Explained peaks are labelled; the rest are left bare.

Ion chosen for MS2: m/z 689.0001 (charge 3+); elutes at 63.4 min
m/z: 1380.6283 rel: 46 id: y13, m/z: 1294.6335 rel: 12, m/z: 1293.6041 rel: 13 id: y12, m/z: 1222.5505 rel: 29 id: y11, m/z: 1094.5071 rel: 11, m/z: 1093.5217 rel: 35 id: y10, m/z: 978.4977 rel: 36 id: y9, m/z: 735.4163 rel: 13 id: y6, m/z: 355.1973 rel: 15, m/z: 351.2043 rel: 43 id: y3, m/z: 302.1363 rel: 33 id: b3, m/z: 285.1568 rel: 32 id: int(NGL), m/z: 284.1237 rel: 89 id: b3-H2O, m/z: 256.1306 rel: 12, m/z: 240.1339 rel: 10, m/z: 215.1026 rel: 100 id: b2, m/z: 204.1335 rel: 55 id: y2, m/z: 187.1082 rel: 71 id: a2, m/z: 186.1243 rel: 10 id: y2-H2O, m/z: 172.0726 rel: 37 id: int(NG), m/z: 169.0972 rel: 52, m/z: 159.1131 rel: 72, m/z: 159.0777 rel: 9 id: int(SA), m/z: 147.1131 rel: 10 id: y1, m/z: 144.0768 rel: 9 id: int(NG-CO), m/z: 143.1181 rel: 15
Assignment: VDSVNGLSAEDAGDRVEFGK (near certain)
Modified residues: none | Theoretical neutral mass: 2063.9760 Da | Error: +1.2 ppm | Bond coverage: 11 of 19

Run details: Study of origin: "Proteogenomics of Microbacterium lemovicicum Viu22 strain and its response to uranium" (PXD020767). The origin of the sample is Microbacterium sp. LEw-1055. Protein cleavage by trypsin. Instrument: Q Exactive HF.